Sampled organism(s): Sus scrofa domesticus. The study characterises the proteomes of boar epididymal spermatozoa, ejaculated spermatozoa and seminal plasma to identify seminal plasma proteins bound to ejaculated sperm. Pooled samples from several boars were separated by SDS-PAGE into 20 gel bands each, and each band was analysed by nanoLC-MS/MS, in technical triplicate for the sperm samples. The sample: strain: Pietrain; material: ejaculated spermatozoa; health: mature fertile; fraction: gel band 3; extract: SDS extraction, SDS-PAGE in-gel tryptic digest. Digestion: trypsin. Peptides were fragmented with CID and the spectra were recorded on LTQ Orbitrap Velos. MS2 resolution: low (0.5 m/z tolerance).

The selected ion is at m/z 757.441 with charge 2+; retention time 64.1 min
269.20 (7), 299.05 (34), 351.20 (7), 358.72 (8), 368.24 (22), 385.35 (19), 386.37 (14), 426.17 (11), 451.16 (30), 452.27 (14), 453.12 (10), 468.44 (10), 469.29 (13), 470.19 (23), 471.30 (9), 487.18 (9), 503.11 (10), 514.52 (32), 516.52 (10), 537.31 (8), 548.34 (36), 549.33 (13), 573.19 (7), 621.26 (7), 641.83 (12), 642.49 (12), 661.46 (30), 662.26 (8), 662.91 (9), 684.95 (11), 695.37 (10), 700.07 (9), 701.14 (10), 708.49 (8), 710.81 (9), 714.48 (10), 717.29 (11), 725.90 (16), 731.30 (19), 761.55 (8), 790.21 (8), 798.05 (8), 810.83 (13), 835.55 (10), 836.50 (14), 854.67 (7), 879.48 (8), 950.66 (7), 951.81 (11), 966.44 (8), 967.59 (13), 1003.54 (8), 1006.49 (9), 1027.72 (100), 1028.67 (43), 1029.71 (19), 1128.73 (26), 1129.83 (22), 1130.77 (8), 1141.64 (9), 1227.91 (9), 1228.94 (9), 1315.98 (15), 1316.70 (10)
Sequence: QASVTPGLVIYPIR, 90%
Molecular formula: C70H116N18O19 | Cleavages seen: 6 of 13 | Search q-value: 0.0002
What each peak is:
1027.72 → y9
1028.67 → y9 13C
548.34 → y4
514.52 → y9++
661.46 → y5
1128.73 → y10
1129.83 → y10 13C
368.24 → b4-H2O
385.35 → y3
836.50 → b9-NH3
469.29 → b5-H2O
549.33 → y4 13C
835.55 → b9-H2O
1227.91 → y11
662.26 → y5 13C
269.20 → b3-H2O